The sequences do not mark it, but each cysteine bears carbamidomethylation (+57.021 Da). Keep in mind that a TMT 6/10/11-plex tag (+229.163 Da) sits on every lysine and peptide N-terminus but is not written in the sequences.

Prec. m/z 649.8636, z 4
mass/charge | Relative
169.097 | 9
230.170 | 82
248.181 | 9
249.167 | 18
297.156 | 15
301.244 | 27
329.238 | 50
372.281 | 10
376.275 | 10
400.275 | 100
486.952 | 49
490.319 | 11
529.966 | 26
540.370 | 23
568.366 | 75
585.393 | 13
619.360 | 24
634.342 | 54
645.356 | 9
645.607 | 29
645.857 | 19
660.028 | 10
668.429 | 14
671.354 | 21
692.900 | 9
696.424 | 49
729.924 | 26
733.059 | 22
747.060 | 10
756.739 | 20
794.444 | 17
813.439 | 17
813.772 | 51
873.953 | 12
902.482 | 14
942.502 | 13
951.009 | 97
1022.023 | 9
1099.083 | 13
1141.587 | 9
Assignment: VAPAQPSEEGPGRKDENK
Match probability: 0.99
Modifications: only the fixed ones
Elemental formula: C103[13C]12H189N28[15N]3O36
Calculated mass: 2595.4225 Da
Precursor error: +1.1 ppm
Explained intensity: 85%
Bonds covered: 10 of 17
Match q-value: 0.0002
From protein: Eukaryotic translation initiation factor 4B (EIF4B, P23588)
Position in protein: 512-529
Organism: Homo sapiens
Fragment assignments:
376.275: y_1
490.319: y_2
619.360: y_3
729.924: y_9++
486.952: y_9+++
794.444: y_10++
529.966: y_10+++
902.482: y_12++
951.009: y_13++
634.342: y_13+++
1099.083: y_16++
733.059: y_16+++
756.739: y_17+++
329.238: b_1
400.275: b_2
568.366: b_4
696.424: b_5
660.028: b_15+++
692.900: y_8-NH3++
942.502: y_13-NH3++
301.244: a_1
372.281: a_2
540.370: a_4
668.429: a_5
645.356: precursor-H2O++++
645.607: precursor-NH3++++
169.097: int. AP
297.156: int. PAQ
230.170: cleaved tag
645.857: precursor-NH3++++ isotope

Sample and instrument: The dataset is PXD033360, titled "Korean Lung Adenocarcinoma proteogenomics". The sample derives from Homo sapiens. Experimental condition: material: lung tissue; clinical group: never-smoker lung adenocarcinoma without EGFR or ALK alteration; extract: tryptic peptides, high-pH reversed-phase fraction, global proteome; fraction: 10. Protease used: trypsin. Note that the data were acquired on Q Exactive with HCD fragmentation.